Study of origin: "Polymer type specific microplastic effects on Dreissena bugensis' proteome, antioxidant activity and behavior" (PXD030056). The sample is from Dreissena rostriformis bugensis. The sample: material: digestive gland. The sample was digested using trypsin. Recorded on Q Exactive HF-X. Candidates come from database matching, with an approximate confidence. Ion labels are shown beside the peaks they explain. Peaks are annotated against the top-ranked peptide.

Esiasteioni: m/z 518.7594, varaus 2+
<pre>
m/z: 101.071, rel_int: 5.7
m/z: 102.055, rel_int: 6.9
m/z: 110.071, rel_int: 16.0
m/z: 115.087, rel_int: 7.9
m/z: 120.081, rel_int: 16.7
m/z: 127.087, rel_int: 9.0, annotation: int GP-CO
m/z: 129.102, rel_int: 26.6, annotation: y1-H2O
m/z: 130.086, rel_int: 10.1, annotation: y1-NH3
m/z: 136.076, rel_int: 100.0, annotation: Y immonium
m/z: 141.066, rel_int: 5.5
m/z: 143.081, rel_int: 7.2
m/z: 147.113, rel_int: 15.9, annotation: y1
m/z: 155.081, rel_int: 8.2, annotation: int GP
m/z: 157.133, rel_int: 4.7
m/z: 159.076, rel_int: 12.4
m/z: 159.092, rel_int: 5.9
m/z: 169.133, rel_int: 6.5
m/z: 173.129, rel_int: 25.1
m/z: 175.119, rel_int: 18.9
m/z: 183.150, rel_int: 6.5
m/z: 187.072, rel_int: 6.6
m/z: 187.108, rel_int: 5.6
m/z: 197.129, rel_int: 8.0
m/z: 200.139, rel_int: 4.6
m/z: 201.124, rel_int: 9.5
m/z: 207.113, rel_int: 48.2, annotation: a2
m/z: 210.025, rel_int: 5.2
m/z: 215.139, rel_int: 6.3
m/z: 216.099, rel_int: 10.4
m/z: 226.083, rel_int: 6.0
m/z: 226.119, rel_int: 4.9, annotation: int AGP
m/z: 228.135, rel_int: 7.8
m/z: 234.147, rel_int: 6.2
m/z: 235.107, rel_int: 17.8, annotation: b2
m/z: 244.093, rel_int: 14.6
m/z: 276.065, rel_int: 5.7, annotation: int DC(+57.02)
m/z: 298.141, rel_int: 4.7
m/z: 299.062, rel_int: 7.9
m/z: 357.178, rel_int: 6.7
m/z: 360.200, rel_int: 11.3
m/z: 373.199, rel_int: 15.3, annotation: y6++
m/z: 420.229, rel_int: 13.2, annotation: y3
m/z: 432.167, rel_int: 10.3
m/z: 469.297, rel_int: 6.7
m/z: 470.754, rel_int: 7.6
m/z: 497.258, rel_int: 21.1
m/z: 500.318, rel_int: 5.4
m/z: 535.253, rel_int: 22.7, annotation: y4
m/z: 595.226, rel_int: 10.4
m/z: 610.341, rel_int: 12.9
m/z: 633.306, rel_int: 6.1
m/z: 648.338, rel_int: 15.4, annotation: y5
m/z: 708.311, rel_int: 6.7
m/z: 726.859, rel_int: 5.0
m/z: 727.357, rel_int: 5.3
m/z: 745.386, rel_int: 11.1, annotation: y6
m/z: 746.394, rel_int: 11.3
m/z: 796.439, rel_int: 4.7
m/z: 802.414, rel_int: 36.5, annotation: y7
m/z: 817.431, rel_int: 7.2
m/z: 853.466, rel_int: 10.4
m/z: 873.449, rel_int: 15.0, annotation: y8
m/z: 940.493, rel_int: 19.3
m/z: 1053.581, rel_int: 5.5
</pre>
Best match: YAGPIDC(+57.02)IK
Estimated probability: 99%
Molecular formula: C46H73N11O14S
Explained intensity: 47%
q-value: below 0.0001
Neutral mass: 1035.504 Da
Order taken from the database: C7-I8